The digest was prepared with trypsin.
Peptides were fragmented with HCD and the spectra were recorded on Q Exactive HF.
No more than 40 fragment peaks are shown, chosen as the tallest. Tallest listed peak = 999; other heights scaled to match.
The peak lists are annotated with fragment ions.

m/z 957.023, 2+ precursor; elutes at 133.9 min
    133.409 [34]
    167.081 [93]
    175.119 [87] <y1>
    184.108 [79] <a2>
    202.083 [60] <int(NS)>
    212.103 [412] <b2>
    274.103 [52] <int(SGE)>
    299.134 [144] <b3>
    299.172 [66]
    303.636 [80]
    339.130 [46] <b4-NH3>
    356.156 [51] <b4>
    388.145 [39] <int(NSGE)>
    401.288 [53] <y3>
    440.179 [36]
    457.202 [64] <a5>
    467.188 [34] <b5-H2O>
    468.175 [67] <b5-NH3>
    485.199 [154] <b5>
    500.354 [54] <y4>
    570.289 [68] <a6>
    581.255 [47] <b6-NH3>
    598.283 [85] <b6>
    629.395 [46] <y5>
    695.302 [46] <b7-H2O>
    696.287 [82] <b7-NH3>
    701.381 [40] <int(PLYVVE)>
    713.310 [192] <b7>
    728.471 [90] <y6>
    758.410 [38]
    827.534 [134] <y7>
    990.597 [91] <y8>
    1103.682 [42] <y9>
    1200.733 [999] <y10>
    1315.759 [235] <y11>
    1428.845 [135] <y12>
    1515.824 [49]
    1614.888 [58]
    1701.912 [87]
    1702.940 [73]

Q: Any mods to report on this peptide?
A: None.

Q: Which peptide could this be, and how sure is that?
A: {"PNSGELDPLYVVEVLLR": "very strong"}

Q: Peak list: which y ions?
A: y1, y3, y4, y5, y6, y7, y8, y9, y10, y11 and y12.

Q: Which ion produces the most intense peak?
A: The peak at m/z 1200.733 is y10: the last 10 residues (PLYVVEVLLR), charge 1+.

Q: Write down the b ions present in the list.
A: b2, b3, b4, b5, b6 and b7.